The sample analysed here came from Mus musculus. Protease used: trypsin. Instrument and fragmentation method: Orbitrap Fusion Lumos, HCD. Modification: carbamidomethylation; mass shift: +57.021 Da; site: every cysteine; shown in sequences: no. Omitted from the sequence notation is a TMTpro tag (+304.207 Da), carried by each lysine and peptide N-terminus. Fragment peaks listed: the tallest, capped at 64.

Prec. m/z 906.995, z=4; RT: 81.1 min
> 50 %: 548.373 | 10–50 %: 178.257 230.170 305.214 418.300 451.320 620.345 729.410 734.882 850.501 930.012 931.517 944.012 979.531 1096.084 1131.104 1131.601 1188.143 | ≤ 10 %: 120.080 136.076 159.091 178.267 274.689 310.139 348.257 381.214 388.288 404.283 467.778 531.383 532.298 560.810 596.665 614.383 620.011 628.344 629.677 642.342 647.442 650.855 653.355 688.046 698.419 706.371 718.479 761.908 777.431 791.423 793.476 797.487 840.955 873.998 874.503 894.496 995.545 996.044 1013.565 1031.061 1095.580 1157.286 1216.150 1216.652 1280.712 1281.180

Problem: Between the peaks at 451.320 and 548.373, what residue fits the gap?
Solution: The spacing comes out at 97.053. That corresponds to proline (P), residue mass 97.053.

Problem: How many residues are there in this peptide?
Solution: Length: 25 residues.

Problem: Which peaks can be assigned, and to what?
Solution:
548.37 y2
451.32 y1
1131.60 b15++ iso1
1096.08 b14++ iso1
1131.10 b15++
931.52 b11++
418.30 b1
850.50 b5
305.21 intact tag
274.69 y2++
1095.58 b14++
136.08 immonium Y
996.04 b12++ iso1
1013.57 b6
793.48 b4
1031.06 b13++
647.44 y3
874.50 b10++ iso1
1216.65 b17++ iso1
531.38 b2
874.00 b10++
120.08 immonium F
718.48 y4
995.55 b12++
1216.15 b17++

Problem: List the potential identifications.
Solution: LLFDGYATEKDQAEALGQTSCAVPK - 99%

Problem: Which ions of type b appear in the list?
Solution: b1, b2, b4, b5, b6, b10, b11, b12, b13, b14, b15 and b17.

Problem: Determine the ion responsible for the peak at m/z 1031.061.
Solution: m/z: 1031.061 | Ion: b13++ | Description: the first 13 residues (LLFDGYATEKDQA), charge 2+